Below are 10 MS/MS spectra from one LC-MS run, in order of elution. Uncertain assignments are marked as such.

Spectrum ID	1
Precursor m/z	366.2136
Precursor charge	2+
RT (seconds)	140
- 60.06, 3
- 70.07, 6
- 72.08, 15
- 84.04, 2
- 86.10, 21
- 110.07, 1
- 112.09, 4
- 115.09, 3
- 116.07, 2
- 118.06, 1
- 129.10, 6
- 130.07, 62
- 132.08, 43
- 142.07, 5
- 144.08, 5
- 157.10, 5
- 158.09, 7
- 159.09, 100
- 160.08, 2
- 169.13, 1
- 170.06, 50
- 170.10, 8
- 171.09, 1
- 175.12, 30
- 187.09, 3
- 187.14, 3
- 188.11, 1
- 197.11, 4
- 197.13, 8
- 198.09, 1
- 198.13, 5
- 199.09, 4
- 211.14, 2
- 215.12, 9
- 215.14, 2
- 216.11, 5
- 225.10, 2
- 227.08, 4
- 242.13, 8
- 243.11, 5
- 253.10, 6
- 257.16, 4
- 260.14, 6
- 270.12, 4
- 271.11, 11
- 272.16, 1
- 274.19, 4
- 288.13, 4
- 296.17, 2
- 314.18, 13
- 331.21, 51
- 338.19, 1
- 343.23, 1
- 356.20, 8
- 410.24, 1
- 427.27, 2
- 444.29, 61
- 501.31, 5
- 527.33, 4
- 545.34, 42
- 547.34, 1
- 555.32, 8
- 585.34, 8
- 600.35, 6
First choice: none found

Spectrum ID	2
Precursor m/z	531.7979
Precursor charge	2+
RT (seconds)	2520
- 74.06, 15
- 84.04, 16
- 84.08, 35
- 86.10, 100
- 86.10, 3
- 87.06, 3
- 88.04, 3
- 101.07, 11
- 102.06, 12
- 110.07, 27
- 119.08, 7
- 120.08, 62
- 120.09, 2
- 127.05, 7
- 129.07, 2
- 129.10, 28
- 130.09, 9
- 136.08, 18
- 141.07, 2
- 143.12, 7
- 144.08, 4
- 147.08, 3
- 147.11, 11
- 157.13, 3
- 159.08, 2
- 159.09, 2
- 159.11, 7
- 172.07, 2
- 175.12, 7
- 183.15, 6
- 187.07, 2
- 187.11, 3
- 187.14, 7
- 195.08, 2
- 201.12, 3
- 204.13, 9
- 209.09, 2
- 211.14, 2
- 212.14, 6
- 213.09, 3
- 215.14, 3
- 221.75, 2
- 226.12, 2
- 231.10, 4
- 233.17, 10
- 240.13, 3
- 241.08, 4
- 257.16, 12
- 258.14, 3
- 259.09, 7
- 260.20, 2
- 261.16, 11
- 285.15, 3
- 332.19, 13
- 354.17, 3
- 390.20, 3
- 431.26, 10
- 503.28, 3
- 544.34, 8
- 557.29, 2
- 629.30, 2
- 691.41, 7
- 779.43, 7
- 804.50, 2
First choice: EELFIVGQK, 0.85
Fragment matches: L/I immonium = 86.10, F immonium = 120.08, K-NH3 immonium = 84.08, y1-H2O+ = 129.10, E-H2O immonium = 84.04, y3+ = 332.19, a1+ = 102.06, y2-H2O+ = 257.16, y1+ = 147.11, Q immonium = 101.07, LF internal = 261.16, LF-CO internal = 233.17, y4+ = 431.26, y1-NH3+ = 130.09, y5+ = 544.34, y6+ = 691.41, b2+ = 259.09, a2+ = 231.10, b2-H2O+ = 241.08, VGQ internal = 285.15, b3-H2O+ = 354.17, ELF internal = 390.20, y2-NH3+ = 258.14, y7+ = 804.50

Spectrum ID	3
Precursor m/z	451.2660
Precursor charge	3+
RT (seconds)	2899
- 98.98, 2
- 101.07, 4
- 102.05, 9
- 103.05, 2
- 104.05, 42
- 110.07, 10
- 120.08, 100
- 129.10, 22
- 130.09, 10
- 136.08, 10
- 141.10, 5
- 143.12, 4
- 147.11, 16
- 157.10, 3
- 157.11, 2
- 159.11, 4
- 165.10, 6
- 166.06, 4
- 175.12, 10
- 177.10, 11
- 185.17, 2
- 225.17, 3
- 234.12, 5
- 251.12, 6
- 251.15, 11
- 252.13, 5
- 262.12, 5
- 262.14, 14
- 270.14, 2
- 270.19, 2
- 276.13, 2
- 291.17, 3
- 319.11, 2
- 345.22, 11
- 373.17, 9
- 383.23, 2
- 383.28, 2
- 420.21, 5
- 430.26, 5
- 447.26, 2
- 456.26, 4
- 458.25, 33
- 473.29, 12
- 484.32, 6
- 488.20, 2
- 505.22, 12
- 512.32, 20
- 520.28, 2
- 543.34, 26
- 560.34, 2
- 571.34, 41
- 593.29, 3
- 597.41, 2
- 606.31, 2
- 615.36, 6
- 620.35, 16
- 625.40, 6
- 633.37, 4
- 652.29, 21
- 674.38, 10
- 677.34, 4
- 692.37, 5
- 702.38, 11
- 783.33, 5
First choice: IHPATLVFQAVR, 0.95
Fragment matches: F immonium = 120.08, y5+ = 620.35, y4+ = 473.29, b2+ = 251.15, y3+ = 345.22, y1+ = 175.12, H immonium = 110.07, b6-H2O+ = 615.36, PAT-H2O internal = 252.13, Q immonium = 101.07, y4-NH3+ = 456.26, b6+ = 633.37, y1-H2O+ = 157.11, PAT internal = 270.14, b5+ = 520.28, PATL internal = 383.23
Probably co-isolated: RIMGLMFNEDK (3+, m/z 451.89): y1+ = 147.11, y2+ = 262.14, b2+ = 270.19, b4+ = 458.25, y4+ = 505.22, b5+ = 571.34, y5+ = 652.29, b6+ = 702.38

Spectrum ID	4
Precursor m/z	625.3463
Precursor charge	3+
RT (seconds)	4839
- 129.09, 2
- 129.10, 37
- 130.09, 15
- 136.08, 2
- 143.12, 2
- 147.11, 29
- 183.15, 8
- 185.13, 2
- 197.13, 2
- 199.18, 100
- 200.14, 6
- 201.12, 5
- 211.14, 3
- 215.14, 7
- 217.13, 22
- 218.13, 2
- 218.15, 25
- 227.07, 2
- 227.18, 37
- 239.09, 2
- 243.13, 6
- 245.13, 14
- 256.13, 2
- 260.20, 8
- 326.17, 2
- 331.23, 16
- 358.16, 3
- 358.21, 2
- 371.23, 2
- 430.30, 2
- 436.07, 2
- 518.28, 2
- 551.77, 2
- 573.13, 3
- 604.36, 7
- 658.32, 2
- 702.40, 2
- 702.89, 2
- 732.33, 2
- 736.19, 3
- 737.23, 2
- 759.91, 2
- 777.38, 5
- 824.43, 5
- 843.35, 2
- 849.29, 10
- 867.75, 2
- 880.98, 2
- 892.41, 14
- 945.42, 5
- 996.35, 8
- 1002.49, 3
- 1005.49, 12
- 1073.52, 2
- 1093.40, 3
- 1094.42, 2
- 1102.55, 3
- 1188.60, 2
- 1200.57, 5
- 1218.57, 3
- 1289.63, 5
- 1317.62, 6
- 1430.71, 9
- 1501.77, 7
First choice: LLEDASSDRLAVSSVLAK, 0.99
Fragment matches: a2+ = 199.18, y1-H2O+ = 129.10, b2+ = 227.18, y1+ = 147.11, y2+ = 218.15, y3+ = 331.23, y1-NH3+ = 130.09, LE-CO internal = 215.14, y6+ = 604.36, y2-H2O+ = 200.14, LE internal = 243.13, y16++ = 824.43, y2-NH3+ = 201.12, LED internal = 358.16, y15++ = 759.91, y17++ = 880.98, LAVS internal = 371.23, y14++ 13C = 702.89, y14++ = 702.40, LA internal = 185.13, y4+ = 430.30

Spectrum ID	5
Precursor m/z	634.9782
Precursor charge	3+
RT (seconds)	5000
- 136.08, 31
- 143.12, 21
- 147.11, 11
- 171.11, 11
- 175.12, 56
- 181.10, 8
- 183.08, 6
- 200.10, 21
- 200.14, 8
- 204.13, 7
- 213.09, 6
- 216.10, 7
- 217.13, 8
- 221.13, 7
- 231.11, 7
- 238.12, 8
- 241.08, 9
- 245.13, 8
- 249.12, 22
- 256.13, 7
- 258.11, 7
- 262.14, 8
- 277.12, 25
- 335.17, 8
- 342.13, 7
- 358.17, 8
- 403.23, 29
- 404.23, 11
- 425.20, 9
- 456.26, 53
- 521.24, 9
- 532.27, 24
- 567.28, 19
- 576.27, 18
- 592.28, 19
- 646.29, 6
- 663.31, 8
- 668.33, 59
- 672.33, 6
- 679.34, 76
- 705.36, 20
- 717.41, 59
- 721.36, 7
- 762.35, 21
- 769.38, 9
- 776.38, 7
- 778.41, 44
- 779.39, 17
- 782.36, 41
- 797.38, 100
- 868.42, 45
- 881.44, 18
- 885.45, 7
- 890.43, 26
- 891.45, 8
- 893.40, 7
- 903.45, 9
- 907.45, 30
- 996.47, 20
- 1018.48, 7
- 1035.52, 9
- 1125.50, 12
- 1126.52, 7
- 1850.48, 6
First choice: no reliable match

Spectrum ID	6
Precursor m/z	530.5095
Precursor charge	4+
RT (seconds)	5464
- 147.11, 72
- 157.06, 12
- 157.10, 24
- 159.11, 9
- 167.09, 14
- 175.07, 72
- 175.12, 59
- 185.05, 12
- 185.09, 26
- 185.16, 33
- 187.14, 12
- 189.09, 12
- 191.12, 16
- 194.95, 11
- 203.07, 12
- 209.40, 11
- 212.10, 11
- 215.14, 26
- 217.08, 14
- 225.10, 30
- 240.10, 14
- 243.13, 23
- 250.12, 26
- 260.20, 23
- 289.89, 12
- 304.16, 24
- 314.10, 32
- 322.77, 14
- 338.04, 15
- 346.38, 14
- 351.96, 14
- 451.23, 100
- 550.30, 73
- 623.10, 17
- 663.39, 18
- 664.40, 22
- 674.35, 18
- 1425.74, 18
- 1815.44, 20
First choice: no confident match

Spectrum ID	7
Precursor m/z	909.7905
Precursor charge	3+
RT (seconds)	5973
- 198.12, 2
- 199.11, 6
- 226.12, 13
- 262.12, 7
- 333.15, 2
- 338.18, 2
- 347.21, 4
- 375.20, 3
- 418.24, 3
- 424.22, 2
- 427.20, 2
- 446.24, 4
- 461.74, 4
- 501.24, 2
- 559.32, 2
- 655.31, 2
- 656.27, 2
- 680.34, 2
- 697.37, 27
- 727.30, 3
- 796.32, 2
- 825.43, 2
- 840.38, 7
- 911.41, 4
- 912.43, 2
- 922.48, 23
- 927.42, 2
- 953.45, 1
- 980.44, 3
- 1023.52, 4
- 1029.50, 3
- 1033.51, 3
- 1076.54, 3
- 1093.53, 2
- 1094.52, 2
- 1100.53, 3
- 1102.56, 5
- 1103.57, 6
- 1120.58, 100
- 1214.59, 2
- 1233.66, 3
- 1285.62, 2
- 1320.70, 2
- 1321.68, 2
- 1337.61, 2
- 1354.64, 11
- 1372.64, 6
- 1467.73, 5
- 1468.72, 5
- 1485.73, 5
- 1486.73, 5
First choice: not identified

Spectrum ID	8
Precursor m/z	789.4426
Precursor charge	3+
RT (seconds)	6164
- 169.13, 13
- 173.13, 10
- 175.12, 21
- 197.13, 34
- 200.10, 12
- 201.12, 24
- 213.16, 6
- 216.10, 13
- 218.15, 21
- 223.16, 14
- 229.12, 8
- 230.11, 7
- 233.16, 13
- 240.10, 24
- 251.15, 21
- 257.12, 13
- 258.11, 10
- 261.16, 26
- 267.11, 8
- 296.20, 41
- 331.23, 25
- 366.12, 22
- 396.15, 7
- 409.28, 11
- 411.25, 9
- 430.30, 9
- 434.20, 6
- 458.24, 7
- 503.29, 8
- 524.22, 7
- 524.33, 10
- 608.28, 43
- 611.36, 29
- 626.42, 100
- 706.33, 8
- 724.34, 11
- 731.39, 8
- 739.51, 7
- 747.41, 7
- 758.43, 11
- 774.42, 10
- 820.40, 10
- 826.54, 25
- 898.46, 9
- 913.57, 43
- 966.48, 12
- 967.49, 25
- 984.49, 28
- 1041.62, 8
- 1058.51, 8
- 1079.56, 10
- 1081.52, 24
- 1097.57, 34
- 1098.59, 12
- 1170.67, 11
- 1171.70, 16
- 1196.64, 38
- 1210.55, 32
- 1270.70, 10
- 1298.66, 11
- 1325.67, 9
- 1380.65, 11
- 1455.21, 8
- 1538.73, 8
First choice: unidentified

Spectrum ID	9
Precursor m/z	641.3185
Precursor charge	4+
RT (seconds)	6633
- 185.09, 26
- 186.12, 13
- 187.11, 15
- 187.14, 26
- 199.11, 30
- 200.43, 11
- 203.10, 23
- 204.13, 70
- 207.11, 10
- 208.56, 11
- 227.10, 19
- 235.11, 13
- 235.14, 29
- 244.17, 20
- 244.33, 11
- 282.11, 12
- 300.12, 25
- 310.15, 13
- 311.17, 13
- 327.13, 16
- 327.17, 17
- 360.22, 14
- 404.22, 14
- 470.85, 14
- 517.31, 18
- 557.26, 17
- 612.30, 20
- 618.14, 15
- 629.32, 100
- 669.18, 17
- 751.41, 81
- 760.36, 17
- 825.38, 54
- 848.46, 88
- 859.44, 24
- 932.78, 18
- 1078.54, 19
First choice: unidentified

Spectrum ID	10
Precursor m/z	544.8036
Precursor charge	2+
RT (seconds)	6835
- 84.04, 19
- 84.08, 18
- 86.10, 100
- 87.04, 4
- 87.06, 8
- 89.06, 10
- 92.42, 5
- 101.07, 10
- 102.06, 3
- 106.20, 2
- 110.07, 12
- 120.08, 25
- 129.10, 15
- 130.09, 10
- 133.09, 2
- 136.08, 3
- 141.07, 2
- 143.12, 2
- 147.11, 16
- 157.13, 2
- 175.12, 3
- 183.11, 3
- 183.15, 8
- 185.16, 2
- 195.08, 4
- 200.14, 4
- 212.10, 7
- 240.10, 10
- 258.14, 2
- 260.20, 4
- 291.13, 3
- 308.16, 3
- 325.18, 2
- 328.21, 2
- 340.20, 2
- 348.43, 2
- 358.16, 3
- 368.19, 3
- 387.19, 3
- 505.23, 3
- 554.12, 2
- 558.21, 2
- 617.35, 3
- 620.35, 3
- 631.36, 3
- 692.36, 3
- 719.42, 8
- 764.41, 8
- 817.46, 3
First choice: NPIFDEIIK, 0.75
Fragment matches: L/I immonium = 86.10, F immonium = 120.08, E-H2O immonium = 84.04, K-NH3 immonium = 84.08, y1+ = 147.11, y1-H2O+ = 129.10, y1-NH3+ = 130.09, a1+ = 87.06, y6+ = 764.41, b2+ = 212.10, b2-NH3+ = 195.08, y2+ = 260.20, b3-NH3+ = 308.16, E immonium = 102.06, IFDE internal = 505.23, y5+ = 617.35, b3+ = 325.18

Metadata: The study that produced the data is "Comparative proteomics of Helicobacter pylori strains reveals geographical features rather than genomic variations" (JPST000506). Conditions of this sample: organism: Helicobacter pylori. Digestion of the proteins employed trypsin.